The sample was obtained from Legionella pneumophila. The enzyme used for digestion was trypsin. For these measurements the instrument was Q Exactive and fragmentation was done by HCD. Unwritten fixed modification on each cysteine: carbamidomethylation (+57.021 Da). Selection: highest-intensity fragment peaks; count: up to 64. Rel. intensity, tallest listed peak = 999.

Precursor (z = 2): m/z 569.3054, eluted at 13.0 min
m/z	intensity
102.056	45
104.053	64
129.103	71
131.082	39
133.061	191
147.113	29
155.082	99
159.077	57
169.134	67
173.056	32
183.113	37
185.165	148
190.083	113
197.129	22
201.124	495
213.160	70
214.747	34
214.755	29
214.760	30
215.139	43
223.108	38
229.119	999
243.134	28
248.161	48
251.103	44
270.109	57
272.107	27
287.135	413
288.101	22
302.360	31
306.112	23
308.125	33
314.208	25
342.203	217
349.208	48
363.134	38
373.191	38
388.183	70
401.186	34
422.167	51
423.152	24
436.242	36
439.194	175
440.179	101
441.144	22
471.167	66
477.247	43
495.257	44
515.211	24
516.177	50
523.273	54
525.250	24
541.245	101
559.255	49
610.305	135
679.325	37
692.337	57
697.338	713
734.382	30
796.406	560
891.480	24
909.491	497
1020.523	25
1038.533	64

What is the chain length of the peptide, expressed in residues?
Residue count: 11.

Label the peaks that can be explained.
y1 +K (147.113), y2 +T (248.161), y3 +T (349.208), y4 +S (436.242), y5 +S (523.273), y6 +S (610.305), y7 +S (697.338), y8 +V (796.406), y9 +I (909.491), y10 +E (1038.533), b2 +VE (229.119), b3 +I (342.203), y1-H2O (129.103), y7-H2O (679.325), y9-H2O (891.480), y10-H2O (1020.523), a2 (201.124), a3 (314.208), internal IV-CO (185.165), internal IV (213.160), internal EI-CO (215.139), internal EI (243.134), imm E (102.056)

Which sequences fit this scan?
VEIVSSSSTTK (99%)

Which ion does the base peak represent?
The annotation at m/z 229.119 is b2, which stands for the first 2 residues (VE), charge 1+.